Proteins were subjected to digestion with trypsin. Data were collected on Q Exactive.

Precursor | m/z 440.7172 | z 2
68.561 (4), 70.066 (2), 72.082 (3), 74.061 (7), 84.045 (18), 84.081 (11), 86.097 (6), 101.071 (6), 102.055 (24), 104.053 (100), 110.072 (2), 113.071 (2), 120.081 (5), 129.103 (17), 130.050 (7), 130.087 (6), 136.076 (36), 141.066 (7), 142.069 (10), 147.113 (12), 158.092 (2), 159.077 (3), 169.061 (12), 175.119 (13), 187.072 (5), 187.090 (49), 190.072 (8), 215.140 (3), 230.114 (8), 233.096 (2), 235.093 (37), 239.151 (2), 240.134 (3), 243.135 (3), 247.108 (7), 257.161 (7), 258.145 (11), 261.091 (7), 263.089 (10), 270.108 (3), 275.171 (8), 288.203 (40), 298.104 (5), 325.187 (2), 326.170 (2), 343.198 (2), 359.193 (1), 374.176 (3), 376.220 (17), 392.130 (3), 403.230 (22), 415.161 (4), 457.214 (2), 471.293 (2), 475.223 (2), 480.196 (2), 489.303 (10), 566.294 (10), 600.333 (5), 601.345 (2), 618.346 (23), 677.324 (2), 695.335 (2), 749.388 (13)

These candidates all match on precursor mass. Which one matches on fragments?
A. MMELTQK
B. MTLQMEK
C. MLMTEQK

(A)
Per candidate, the matched b and y ions number 8 for A, 3 for B and 3 for C.

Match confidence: 99%
Peak annotations: Imm-T at 74.061, Imm-E-H2O at 84.045, Imm-K-NH3 at 84.081, Imm-L/I at 86.097, Imm-Q at 101.071, Imm-E at 102.055, Imm-M at 104.053, y1-H2O at 129.103, y1-NH3 at 130.087, y1 at 147.113, a2 at 235.093, y2-H2O at 257.161, y2-NH3 at 258.145, b2 at 263.089, y2 at 275.171, internal LTQ-H2O at 325.187, internal LTQ at 343.198, y3-NH3 at 359.193, internal MEL at 374.176, y3 at 376.220, b3 at 392.130, y4-H2O at 471.293, internal MELT at 475.223, y4 at 489.303, y5-H2O at 600.333, y5 at 618.346, y6 at 749.388